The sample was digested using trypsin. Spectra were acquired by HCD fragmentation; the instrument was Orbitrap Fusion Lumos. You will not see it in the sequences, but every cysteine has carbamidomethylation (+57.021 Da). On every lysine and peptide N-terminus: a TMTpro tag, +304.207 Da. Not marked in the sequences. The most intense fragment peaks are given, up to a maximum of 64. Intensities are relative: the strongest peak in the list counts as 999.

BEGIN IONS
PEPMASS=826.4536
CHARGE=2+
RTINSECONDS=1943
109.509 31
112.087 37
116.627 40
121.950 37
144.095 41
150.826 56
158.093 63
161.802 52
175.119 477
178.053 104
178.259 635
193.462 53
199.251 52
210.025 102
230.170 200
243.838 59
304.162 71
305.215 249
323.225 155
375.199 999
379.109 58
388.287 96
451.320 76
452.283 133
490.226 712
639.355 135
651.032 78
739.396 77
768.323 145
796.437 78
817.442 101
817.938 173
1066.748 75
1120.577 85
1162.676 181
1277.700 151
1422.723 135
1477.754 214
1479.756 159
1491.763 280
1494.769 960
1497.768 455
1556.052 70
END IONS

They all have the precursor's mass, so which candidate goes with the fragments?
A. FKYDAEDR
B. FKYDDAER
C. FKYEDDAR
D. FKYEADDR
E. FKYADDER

FKYDDAER, option B.

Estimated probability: 0.99
Annotation: imm. R-NH3 (112.087); y1-NH3 (158.093); y1 (175.119); y2 (304.162); tag ion (305.215); y3 (375.199); b1 (452.283); y4 (490.226); b5^2 (639.355); b7^2 (739.396); y6 (768.323); p-H2O^2 (817.442); p-NH3^2 (817.938); b4 (1162.676); b5 (1277.700)